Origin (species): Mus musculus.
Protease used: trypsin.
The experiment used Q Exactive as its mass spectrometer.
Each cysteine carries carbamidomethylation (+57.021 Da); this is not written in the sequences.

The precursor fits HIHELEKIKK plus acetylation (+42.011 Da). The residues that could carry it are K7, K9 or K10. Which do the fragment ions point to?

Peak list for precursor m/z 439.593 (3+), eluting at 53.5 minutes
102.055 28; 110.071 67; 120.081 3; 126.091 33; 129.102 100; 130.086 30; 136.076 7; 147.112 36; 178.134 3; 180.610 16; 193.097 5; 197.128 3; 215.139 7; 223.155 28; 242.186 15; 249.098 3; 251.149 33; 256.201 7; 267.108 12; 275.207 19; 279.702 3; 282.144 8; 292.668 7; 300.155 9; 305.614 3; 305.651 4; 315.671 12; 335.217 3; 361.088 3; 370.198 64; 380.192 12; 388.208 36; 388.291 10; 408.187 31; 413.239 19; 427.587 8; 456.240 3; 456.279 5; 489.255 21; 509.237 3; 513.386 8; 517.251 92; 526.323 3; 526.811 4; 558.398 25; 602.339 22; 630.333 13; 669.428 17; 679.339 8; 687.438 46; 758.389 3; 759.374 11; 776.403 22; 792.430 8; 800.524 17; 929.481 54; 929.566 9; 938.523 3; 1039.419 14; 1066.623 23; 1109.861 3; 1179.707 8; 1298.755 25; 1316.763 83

What is seen for y2 at 275.207, y3 at 388.291 and b7 at 929.481 fits K7 and does not fit K9. What is seen for y1 at 147.112, y2 at 275.207 and b7 at 929.481 fits K7 and does not fit K10. The modified site is K7, giving HIHELEK[Acetyl]IKK.

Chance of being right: 99%
What each peak is: 102.055 [imm. E], 110.071 [imm. H], 126.091 [imm. K(ac)-NH3], 129.102 [y1-H2O], 130.086 [y1-NH3], 147.112 [y1], 223.155 [a2], 242.186 [int IK], 249.098 [int HE-H2O], 251.149 [b2], 267.108 [int HE], 275.207 [y2], 279.702 [y4 2+], 282.144 [int EK[Acetyl]-H2O], 300.155 [int EK[Acetyl]], 315.671 [b5 2+], 335.217 [y5-H2O 2+], 370.198 [b3-H2O], 380.192 [b6 2+], 388.208 [b3], 388.291 [y3], 413.239 [int LEK[Acetyl]], 456.240 [b7-H2O 2+], 456.279 [y7-H2O 2+], 489.255 [a4], 509.237 [int HELE], 517.251 [b4], 526.323 [int LEK[Acetyl]I], 558.398 [y4], 602.339 [a5], 630.333 [b5], 669.428 [y5-H2O], 687.438 [y5], 759.374 [b6], 800.524 [y6], 929.481 [b7], 929.566 [y7], 1066.623 [y8], 1179.707 [y9], 1316.763 [precursor]